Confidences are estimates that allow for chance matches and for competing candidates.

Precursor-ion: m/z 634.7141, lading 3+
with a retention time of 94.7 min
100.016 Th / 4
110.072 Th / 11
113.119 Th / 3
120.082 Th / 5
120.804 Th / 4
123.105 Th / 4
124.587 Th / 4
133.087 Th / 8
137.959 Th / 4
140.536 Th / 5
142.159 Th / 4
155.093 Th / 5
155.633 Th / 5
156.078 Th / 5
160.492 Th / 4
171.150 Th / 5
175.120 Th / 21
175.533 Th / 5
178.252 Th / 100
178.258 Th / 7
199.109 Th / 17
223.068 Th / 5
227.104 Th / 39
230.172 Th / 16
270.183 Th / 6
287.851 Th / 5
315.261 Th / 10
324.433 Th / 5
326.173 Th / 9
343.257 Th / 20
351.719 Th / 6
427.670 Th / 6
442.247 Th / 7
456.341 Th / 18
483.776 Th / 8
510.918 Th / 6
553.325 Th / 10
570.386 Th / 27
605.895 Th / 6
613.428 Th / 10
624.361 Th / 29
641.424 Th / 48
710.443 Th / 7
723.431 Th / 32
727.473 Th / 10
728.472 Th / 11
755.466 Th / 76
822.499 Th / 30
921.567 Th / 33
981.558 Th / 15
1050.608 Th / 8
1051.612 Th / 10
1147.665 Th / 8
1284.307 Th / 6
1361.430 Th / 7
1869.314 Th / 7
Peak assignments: 175.120: y1 +R, 553.325: y4 +LQH, 624.361: y5 +A, 723.431: y6 +V, 822.499: y7 +V, 921.567: y8 +V, 1050.608: y9 +E, 1147.665: y10 +P, 343.257: b1 +[TMT6plex]-I, 456.341: b2 +L, 570.386: b3 +N, 641.424: b4 +A, 755.466: b5 +N, 981.558: b7 +PE, 315.261: a1, 613.428: a4, 727.473: a5, 199.109: int(PE-CO), 227.104: int(PE), 270.183: int(VVA), 326.173: int(PEV), 110.072: immonium H, 230.172: tag ion, 1051.612: y9 isotope
Ranking:
#1 [TMT6plex]-ILNANPEVVVALQHR, near certain, 99%
PTMs: a TMT 6/10/11-plex tag on the N-terminus | Elemental formula: C82[13C]4H145N24[15N]O23 | Bond coverage: 12 of 14 | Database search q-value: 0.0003 | Protein match: DUF3893 domain-containing protein (Dhaf_0647, B8FVS6) | Location: 420-434 | Protein's organism: Desulfitobacterium hafniense | Specificity: one end was not made by the enzyme | Order taken from the database: L12-H14

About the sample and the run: This sample is of Desulfitobacterium hafniense DCB-2 origin. Protease for the digest: trypsin. Setup: Orbitrap Fusion Lumos, HCD.